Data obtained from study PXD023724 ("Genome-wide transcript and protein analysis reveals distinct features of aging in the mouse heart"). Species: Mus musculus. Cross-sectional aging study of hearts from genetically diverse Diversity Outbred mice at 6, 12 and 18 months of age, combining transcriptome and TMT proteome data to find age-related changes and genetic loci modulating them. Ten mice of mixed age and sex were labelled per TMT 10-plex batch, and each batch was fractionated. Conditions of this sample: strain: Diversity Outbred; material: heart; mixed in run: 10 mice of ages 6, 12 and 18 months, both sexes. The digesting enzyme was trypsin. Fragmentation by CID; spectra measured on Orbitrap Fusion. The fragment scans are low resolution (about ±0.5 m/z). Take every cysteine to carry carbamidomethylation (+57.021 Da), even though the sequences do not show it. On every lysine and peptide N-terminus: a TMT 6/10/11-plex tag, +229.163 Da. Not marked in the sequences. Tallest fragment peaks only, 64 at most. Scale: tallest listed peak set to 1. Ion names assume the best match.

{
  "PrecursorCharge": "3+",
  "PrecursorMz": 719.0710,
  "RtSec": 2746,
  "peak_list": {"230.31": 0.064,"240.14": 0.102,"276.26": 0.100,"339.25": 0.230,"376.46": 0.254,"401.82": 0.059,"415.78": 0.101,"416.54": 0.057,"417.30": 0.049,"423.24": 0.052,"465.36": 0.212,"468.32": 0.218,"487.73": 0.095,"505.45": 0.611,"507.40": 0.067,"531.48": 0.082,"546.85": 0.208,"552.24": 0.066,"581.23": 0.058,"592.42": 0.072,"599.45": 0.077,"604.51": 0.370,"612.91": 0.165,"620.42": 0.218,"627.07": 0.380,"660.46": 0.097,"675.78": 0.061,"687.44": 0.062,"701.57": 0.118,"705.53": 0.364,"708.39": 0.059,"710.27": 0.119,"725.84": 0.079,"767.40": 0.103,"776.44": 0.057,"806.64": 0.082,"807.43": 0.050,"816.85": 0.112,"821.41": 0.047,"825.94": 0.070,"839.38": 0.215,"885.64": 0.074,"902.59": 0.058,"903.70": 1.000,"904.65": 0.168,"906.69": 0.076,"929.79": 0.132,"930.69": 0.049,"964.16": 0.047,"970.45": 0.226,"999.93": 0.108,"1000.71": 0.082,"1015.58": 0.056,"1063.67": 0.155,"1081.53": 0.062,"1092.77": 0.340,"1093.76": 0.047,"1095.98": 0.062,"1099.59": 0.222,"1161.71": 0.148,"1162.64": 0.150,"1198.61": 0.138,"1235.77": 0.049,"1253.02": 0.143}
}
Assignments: {"y1": 376.46, "b3(2+)": 415.78, "b4(2+)": 465.36, "y2": 505.45, "b5(2+)": 546.85, "y3": 604.51, "b6(2+)": 627.07, "b7(2+)": 675.78, "y4-H2O": 687.44, "b2": 701.57, "y4": 705.53, "y5": 806.64, "y6-H2O": 885.64, "y6": 903.70, "y6 iso1": 904.65, "b4": 929.79, "b4 iso1": 930.69, "y7": 1063.67, "b5": 1092.77, "b5 iso1": 1093.76, "b6-NH3": 1235.77}
Sequence: KNEVYCPTTVEK
Estimated confidence: confident
Runners-up: none in contention
Modifications: only the fixed ones
Formula: C87[13C]12H162N19[15N]3O28S
Explained intensity: 52%
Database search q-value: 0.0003
Protein match: Isoform 3 of Titin (Ttn, A2ASS6-3)
Protein positions: 4277-4288
Measured neutral mass: 2154.191 Da
Order not fixed by the main ion series: K1-N2